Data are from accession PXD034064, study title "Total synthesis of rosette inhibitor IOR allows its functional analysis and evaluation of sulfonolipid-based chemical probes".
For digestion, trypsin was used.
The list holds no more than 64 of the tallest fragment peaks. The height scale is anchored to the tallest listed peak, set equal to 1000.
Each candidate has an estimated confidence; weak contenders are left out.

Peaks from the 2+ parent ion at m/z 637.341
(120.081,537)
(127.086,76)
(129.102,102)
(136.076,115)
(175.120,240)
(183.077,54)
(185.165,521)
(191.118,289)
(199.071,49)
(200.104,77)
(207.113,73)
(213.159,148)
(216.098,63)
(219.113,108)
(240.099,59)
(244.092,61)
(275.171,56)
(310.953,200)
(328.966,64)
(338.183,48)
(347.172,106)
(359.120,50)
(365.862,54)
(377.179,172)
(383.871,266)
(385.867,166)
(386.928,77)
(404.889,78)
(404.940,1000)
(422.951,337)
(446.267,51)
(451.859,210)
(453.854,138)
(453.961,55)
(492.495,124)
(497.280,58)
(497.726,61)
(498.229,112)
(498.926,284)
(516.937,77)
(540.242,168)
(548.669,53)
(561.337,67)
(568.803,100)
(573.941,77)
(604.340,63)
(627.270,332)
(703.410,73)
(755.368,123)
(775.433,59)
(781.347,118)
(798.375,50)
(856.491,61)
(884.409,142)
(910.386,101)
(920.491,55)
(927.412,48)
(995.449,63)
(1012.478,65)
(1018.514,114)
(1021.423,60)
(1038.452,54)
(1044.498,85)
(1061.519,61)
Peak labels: y2 +QK (275.171), y3 +K(+43.01) (446.267), y5 +SA (604.340), y6 +V (703.410), y9 +NED (1061.519), b2 +VI (213.159), y1-H2O (129.102), y9-NH3 (1044.498), a2 (185.165)
Top hit: VINEDVSAK(+43.01)QK, low, 40%
Measured neutral mass: 1272.667 Da